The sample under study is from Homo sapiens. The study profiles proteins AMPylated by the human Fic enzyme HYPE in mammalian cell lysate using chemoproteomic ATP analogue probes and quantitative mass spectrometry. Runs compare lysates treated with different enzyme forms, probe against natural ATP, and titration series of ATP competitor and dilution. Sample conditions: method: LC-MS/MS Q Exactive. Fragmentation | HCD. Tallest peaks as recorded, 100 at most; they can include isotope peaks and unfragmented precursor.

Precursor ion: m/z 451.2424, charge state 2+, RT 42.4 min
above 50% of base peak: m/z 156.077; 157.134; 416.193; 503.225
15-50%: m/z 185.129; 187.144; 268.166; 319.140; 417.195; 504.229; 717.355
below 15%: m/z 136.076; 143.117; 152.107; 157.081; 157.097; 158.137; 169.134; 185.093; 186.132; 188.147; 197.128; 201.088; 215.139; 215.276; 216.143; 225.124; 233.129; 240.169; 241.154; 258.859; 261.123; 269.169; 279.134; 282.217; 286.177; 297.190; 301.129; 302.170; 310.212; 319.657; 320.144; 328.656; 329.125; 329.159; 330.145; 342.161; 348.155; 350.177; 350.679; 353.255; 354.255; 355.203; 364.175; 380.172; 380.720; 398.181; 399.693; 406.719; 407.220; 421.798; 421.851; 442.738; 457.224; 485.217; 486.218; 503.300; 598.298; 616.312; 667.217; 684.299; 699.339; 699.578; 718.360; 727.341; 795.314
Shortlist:
- ALTISPYH 0.99
PTMs: none; Mass error: -0.3 ppm; Intensity explained: 86%; Organism: Homo sapiens; Stretches of unproven order: A1-L2
Fragment annotation: 136.076 immonium Y, 156.077 y1, 157.081 y1 isotope, 157.097 int. SP-CO, 157.134 a2, 158.137 a2 isotope, 185.093 int. SP, 185.129 b2, 186.132 b2 isotope, 187.144 int. LT-CO, 188.147 int. LT-CO isotope, 197.128 int. LT-H2O, 215.139 int. LT, 216.143 int. LT isotope, 233.129 int. PY-CO, 261.123 int. PY, 268.166 b3-H2O, 269.169 b3-H2O isotope, 286.177 b3, 301.129 y2-H2O, 302.170 int. TIS, 319.140 y2, 320.144 y2 isotope, 330.145 int. SPY-H2O, 348.155 int. SPY, 350.177 y6-H2O^2, 350.679 y6-H2O^2 isotope, 398.181 y3-H2O, 406.719 y7-H2O^2, 407.220 y7-H2O^2 isotope, 416.193 y3, 417.195 y3 isotope, 485.217 y4-H2O, 503.225 y4, 504.229 y4 isotope, 598.298 y5-H2O, 616.312 y5, 699.339 y6-H2O, 717.355 y6, 718.360 y6 isotope